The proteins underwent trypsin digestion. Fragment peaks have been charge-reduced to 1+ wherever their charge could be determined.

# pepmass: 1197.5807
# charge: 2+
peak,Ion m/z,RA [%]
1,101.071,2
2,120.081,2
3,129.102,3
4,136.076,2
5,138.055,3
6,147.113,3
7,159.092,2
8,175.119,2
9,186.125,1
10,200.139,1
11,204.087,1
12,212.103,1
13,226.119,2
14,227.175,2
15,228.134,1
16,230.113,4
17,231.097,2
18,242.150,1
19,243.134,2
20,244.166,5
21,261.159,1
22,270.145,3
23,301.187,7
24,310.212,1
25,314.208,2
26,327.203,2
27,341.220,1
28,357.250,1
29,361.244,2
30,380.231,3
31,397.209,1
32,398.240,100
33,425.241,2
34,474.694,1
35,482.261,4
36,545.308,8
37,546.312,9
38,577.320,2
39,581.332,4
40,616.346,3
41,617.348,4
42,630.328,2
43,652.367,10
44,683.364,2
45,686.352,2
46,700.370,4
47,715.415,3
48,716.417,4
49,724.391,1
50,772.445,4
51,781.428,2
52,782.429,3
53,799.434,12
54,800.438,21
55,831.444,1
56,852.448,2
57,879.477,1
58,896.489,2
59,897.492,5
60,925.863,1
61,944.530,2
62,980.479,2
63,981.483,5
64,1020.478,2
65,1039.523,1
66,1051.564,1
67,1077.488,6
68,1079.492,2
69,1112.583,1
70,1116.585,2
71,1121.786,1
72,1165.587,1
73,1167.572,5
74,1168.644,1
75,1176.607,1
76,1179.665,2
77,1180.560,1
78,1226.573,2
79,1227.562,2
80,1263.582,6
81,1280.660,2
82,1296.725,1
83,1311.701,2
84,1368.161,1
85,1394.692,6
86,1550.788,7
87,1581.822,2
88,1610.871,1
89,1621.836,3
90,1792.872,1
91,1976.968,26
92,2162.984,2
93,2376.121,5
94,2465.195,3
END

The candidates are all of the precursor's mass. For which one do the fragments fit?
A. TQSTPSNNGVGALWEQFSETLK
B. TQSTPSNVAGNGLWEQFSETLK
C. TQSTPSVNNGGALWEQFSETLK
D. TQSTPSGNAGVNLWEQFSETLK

D (TQSTPSGNAGVNLWEQFSETLK). Matches among the b and y ions: 12 for A, 12 for B, 12 for C and 15 for D.

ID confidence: confident
Fragment assignments:
  101.07 Imm-Q
  120.08 Imm-F
  129.10 y1-H2O+
  147.11 y1+
  159.09 Imm-W
  212.10 b2-H2O+
  230.11 b2+
  361.24 y3+
  577.32 y5+
  724.39 y6+
  852.45 y7+
  980.48 y18-NH3++
  981.48 y8+
  1039.52 y19++
  1167.57 y9+
  1280.66 y10+
  1394.69 y11+
  1550.79 y13+
  1621.84 y14+
  1792.87 y16+
  1976.97 y18+